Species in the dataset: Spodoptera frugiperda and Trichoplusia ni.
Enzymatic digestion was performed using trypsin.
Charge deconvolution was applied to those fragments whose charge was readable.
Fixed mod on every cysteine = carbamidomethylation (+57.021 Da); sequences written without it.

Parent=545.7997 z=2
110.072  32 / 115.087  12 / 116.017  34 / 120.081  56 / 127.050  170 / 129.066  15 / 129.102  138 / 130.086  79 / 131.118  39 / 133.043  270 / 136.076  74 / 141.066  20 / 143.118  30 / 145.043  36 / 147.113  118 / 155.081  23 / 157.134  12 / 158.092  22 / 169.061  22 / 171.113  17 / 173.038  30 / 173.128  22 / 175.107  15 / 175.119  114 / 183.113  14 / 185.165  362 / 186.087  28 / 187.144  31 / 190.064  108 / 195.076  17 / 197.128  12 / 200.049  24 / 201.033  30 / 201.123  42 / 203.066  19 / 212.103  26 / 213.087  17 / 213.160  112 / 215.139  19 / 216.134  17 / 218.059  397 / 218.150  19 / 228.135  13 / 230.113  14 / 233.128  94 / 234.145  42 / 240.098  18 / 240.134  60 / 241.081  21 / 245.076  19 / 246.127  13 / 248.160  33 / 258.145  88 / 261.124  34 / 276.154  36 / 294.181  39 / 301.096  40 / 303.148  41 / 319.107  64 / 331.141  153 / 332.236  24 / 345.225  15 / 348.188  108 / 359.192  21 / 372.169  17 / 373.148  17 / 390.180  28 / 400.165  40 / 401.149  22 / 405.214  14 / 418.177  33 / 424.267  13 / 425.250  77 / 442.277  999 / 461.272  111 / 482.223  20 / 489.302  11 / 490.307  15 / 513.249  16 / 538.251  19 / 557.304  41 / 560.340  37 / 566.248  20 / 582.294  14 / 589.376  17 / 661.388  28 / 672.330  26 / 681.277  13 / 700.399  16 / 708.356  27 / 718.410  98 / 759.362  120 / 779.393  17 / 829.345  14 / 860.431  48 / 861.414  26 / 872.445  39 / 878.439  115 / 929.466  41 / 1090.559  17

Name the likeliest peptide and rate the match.
- VLCGTVLNSK (99%)

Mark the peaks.
147.113 (y1); 234.145 (y2); 348.188 (y3); 461.272 (y4); 560.340 (y5); 661.388 (y6); 718.410 (y7); 878.439 (y8); 213.160 (b2); 129.102 (y1-H2O); 130.086 (y1-NH3); 216.134 (y2-H2O); 700.399 (y7-H2O); 860.431 (y8-H2O); 861.414 (y8-NH3); 513.249 (b5-H2O); 185.165 (a2); 240.134 (int GTV-H2O); 258.145 (int GTV); 301.096 (int CGT-H2O); 319.107 (int CGT); 331.141 (int LCG); 418.177 (int CGTV); 133.043 (imm(C(cam)))

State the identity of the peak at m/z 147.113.
The m/z 147.113 peak is y1, meaning the last residue (K), charge 1+.

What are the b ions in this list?
b2.

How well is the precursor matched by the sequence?
theoretical_mz=545.7999; error=-0.4 ppm.